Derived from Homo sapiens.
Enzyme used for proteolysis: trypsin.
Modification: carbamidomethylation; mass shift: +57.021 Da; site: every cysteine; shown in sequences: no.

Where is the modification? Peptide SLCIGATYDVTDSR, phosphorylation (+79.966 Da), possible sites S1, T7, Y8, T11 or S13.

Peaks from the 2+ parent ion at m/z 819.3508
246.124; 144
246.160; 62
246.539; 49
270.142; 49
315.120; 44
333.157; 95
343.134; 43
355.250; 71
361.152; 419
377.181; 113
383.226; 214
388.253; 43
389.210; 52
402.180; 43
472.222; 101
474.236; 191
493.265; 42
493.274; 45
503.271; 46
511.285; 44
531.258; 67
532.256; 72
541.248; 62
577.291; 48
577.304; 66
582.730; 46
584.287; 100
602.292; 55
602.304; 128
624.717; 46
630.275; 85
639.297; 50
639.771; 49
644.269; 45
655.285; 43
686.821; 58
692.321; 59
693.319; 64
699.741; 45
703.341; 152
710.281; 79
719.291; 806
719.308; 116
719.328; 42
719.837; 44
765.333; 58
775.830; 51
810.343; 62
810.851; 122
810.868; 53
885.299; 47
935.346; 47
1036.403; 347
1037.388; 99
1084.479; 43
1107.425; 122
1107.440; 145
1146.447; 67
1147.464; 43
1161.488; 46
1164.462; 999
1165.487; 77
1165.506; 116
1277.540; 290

The site that agrees with b7 at 703.341 and y7 at 935.346 is Y8 and not T7. y5 at 577.291 and y6 at 692.321 can be matched with the modification on Y8, but not with it on T11. Putting the modification on Y8 matches y3 at 377.181, y5 at 577.291 and y6 at 692.321; putting it on S13 does not. Site: Y8. Peptide: SLCIGATY[+79.9663]DVTDSR.

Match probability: 99%
Marked peaks: y3 377.181, y5 577.291, y6 692.321, y7 935.346, y8 1036.403, y9 1107.440, y10 1164.462, y10^2 582.730, y11 1277.540, y12^2 719.291, y13^2 775.830, b3 361.152, b4 474.236, b5 531.258, b6 602.292, b7 703.341, y10-H2O 1146.447, y11-H2O^2 630.275, y12-H2O^2 710.281, b6-H2O 584.287, a3 333.157, parent-H2O^2 810.343, internal-CIGA 402.180